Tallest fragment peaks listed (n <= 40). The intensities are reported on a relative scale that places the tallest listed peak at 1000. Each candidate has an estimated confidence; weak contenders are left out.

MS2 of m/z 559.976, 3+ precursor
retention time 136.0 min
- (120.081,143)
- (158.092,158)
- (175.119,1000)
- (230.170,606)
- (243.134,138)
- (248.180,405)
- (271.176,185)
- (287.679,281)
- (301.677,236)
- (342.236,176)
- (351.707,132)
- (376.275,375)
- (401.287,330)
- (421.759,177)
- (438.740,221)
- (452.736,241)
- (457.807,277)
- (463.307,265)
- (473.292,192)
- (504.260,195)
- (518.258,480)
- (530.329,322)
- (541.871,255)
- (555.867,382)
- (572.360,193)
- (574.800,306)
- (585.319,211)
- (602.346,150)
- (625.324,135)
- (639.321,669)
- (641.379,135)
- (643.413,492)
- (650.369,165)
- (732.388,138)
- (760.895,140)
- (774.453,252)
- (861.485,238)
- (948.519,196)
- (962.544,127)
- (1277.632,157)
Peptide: (+229.16)-RSEQSSMLELLR
Assignment confidence: 0.99
Alternatives: none
Modifications: a TMT 6/10/11-plex tag on the N-terminus
Calculated mass: 1676.9082 Da
Backbone bonds with an ion: 8 of 11
Taxon: Homo sapiens
Peak assignments: {"158.09": "y(1)-NH3", "175.12": "y(1)", "230.17": "tag ion", "243.13": "int. LE", "271.18": "y(2)-NH3", "301.68": "b(3) 2+", "401.29": "y(3)", "452.74": "b(6) 2+", "518.26": "b(7) 2+", "530.33": "y(4)", "574.80": "b(8) 2+", "585.32": "b(3)-NH3", "602.35": "b(3)", "639.32": "b(9) 2+", "643.41": "y(5)", "774.45": "y(6)", "861.49": "y(7)", "948.52": "y(8)", "1277.63": "b(9)"}

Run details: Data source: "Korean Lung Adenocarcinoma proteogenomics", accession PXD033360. In terms of species, the sample is from Homo sapiens. Experimental condition: material: lung tissue; clinical group: never-smoker lung adenocarcinoma without EGFR or ALK alteration; extract: tryptic peptides, high-pH reversed-phase fraction, global proteome; fraction: 17. The sample was digested using trypsin. Instrument: Q Exactive; fragmentation: HCD.